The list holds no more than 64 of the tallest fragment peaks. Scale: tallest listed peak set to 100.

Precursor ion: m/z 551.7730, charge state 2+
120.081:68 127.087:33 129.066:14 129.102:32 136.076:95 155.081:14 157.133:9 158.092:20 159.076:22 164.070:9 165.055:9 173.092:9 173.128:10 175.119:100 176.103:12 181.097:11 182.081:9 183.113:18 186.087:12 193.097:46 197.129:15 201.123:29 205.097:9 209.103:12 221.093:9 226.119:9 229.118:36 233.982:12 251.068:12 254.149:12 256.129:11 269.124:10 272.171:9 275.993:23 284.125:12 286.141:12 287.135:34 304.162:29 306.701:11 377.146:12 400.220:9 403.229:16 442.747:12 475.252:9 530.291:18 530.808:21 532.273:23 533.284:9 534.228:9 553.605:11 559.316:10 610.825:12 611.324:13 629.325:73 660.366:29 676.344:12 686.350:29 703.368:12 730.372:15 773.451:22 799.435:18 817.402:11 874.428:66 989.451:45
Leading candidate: IDGSTPVEER (near certain)
Modified residues: none; Elemental formula: C45H75N13O19; Monoisotopic mass: 1101.5302 Da; Precursor mass error: +1.1 ppm; Backbone bonds with an ion: 8 of 9; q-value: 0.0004; Protein match: Acyl-CoA dehydrogenase domain-containing protein (PTSG_01262, F2TZU4); Protein positions: 708-717; Taxon: Salpingoeca rosetta; Precursor neutral mass: 1101.531 Da; Order taken from the database: V7-E8
Matched peaks:
120.081 68 ?
127.087 33 ?
129.066 14 ?
129.102 32 ?
136.076 95 ?
155.081 14 ?
157.133 9 ?
158.092 20 y(1)-NH3
159.076 22 ?
164.070 9 ?
165.055 9 ?
173.092 9 ?
173.128 10 ?
175.119 100 y(1)
176.103 12 ?
181.097 11 ?
182.081 9 ?
183.113 18 ?
186.087 12 ?
193.097 46 ?
197.129 15 ?
201.123 29 a(2)
205.097 9 ?
209.103 12 ?
221.093 9 ?
226.119 9 ?
229.118 36 b(2)
233.982 12 ?
251.068 12 ?
254.149 12 ?
256.129 11 ?
269.124 10 ?
272.171 9 ?
275.993 23 ?
284.125 12 ?
286.141 12 b(3)
287.135 34 y(2)-NH3
304.162 29 y(2)
306.701 11 ?
377.146 12 ?
400.220 9 ?
403.229 16 ?
442.747 12 ?
475.252 9 ?
530.291 18 ?
530.808 21 ?
532.273 23 y(4)
533.284 9 ?
534.228 9 ?
553.605 11 ?
559.316 10 ?
610.825 12 ?
611.324 13 ?
629.325 73 y(5)
660.366 29 ?
676.344 12 ?
686.350 29 ?
703.368 12 ?
730.372 15 y(6)
773.451 22 ?
799.435 18 ?
817.402 11 y(7)
874.428 66 y(8)
989.451 45 y(9)

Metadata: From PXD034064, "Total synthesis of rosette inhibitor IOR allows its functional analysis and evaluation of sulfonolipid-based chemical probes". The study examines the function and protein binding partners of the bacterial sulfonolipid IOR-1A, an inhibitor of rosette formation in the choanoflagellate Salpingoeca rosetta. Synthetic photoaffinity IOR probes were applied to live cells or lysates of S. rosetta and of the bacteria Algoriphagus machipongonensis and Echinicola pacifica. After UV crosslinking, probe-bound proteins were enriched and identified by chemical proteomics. Proteins were proteolysed with trypsin.